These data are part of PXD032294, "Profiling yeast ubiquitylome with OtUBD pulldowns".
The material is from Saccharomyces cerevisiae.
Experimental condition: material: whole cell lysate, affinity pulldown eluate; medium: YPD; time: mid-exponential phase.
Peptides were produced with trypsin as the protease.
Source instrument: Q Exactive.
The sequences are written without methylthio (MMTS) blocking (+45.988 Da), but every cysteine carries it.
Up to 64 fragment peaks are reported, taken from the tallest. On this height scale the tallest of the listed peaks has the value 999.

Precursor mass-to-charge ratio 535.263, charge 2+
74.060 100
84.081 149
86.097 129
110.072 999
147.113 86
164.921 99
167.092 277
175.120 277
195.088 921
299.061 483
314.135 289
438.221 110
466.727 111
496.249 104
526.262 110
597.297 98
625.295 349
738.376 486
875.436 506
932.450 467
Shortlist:
1. HGHIESAYR (0.99)
Mods: none | Elemental formula: C46H68N16O14 | Theoretical neutral mass: 1068.5101 Da | Bond coverage: 6 of 8
What each peak is: {"110.072": "Imm-H", "195.088": "b2", "875.436": "y7", "738.376": "y6", "932.450": "y8", "625.295": "y5", "314.135": "b3-H2O", "175.120": "y1", "167.092": "a2", "86.097": "Imm-L/I", "466.727": "y8++", "526.262": "prec-H2O++", "438.221": "y7++", "496.249": "y4"}